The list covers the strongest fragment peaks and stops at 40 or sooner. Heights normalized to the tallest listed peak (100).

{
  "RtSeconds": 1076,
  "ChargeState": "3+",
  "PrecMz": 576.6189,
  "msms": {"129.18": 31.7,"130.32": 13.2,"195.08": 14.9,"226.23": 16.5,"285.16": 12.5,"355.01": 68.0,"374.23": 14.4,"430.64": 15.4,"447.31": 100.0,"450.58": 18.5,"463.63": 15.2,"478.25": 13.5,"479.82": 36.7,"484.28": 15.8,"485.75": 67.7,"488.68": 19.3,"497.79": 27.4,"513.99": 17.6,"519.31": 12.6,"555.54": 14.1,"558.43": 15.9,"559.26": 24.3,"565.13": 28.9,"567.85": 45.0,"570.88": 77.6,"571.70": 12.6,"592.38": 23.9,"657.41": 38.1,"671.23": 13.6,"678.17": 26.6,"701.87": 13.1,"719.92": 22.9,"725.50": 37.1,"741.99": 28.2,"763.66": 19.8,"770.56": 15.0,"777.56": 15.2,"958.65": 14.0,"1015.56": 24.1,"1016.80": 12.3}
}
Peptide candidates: {"GSEDRGAERLPGEAGAR": "90%"}
Mods: none | Monoisotopic mass: 1726.8347 Da | Error: +0.1 ppm | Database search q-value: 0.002 | Observed mass: 1726.835 Da
Fragment matches: y3-H2O 285.16 | y4 374.23 | y13^3 447.31 | y9^2 463.63 | b9^2 479.82 | y14^3 485.75 | p-H2O^3 570.88 | y12^2 592.38 | y7 657.41 | b13^2 678.17 | b15^2 741.99 | y8 770.56 | b16^2 777.56

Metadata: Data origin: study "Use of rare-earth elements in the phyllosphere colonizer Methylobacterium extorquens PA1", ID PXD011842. Biological source: Methylorubrum extorquens PA1. Sample conditions: strain: PA1; material: bacterial cells. Enzyme used for proteolysis: trypsin. The fragmentation method was HCD, and the measurements were made on Orbitrap Fusion. Fragments were measured at unit resolution, so match them within 0.5 m/z.